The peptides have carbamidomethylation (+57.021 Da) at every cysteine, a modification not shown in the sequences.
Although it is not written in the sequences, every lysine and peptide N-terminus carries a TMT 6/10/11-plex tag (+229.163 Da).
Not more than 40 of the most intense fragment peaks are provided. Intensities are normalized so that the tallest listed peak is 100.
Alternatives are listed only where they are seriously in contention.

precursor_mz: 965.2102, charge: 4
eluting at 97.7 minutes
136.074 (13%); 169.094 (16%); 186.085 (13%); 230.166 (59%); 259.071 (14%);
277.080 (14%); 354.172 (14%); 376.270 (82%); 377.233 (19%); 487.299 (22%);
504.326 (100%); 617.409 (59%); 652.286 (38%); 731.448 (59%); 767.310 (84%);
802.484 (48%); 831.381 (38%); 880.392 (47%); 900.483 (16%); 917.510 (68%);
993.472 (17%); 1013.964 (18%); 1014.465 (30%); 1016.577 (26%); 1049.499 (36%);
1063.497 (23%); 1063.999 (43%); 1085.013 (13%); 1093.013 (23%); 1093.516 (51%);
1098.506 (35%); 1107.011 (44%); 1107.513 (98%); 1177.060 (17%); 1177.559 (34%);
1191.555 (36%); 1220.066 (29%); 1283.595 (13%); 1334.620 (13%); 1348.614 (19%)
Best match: FCDDILDSYFRPGPGGVSPAGQEM[Oxidation]VDANLQK
Probability: 99%
Also possible: -
Modified residues: oxidation on M24
Precursor error: -17.8 ppm
Backbone bonds with an ion: 17 of 30
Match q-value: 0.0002
From protein: Metaxin (Mtx3, D3YTP3)
Location: 232-262
Protein's organism: Mus musculus
Order taken from the database: C2-D3, D7-R11, P12-G16, P19-Q22, E23-M24
Peak labels:
mz,ion
376.270,y1
504.326,y2
617.409,y3
731.448,y4
802.484,y5
917.510,y6
1016.577,y7
377.233,b1
652.286,b3
767.310,b4
880.392,b5
993.472,b6
831.381,b11(2+)
1013.964,b16(2+)
1063.497,b17(2+)
1107.011,b18(2+)
1283.595,b22(2+)
487.299,y2-NH3
900.483,y6-NH3
1098.506,b18-NH3(2+)
169.094,int PA
186.085,int GQ
259.071,int EM[Oxidation]-H2O
277.080,int EM[Oxidation]
354.172,int PAGQ
136.074,imm(Y)
230.166,intact tag
1014.465,b16(2+) iso1
1063.999,b17(2+) iso1
1107.513,b18(2+) iso1

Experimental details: The sample comes from Mus musculus. The sample: run type: fraction series; material: striatum; mixed conditions: vehicle + L-dopa and sitagliptin + L-dopa; fraction: fraction 03. Proteolytic enzyme: trypsin. The mass spectrometer used was Orbitrap Exploris 240, with HCD as the fragmentation method.